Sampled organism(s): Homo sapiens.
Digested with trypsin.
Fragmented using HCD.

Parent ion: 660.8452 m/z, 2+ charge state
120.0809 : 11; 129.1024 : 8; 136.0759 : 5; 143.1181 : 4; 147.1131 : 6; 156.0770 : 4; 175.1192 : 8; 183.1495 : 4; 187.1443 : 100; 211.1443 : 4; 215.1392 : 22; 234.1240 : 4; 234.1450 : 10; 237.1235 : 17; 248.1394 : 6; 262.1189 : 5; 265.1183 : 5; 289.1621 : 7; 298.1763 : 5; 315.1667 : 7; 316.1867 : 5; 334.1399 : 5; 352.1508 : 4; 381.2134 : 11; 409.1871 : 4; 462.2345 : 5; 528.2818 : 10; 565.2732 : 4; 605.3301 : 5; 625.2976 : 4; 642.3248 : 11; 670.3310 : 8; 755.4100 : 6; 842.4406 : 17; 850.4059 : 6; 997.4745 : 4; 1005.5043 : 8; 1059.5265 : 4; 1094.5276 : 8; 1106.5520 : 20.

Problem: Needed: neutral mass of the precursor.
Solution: Computed: 1319.676 Da. Method: (m/z − 1.00728) × 2.

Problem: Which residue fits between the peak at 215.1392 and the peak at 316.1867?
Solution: Observed difference: 101.0475. Matching residue: threonine (T). Residue mass: 101.0477.

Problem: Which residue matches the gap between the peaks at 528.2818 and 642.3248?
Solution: They sit 114.0430 apart, and that matches asparagine (N) (residue mass 114.0429).

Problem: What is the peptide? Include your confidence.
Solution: TITYSINFFSK [99%]

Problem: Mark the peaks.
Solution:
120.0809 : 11 [imm F]; 129.1024 : 8 [y1-H2O]; 136.0759 : 5 [imm Y]; 143.1181 : 4 [?]; 147.1131 : 6 [y1]; 156.0770 : 4 [?]; 175.1192 : 8 [?]; 183.1495 : 4 [?]; 187.1443 : 100 [a2]; 211.1443 : 4 [?]; 215.1392 : 22 [b2]; 234.1240 : 4 [int NF-CO]; 234.1450 : 10 [y2]; 237.1235 : 17 [int TY-CO]; 248.1394 : 6 [?]; 262.1189 : 5 [int NF]; 265.1183 : 5 [int TY]; 289.1621 : 7 [?]; 298.1763 : 5 [b3-H2O]; 315.1667 : 7 [int SIN]; 316.1867 : 5 [b3]; 334.1399 : 5 [int TYS-H2O]; 352.1508 : 4 [int TYS]; 381.2134 : 11 [y3]; 409.1871 : 4 [int NFF]; 462.2345 : 5 [int SINF]; 528.2818 : 10 [y4]; 565.2732 : 4 [?]; 605.3301 : 5 [?]; 625.2976 : 4 [y5-NH3]; 642.3248 : 11 [y5]; 670.3310 : 8 [?]; 755.4100 : 6 [y6]; 842.4406 : 17 [y7]; 850.4059 : 6 [?]; 997.4745 : 4 [?]; 1005.5043 : 8 [y8]; 1059.5265 : 4 [?]; 1094.5276 : 8 [?]; 1106.5520 : 20 [y9].

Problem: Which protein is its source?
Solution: 4'-phosphopantetheine phosphatase (PANK4, Q9NVE7), residues 335 to 345.

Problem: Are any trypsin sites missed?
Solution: Zero missed sites.

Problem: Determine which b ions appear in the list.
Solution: b2 and b3.

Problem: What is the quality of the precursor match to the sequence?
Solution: m/z (calc) = 660.8454; error = -0.2 ppm.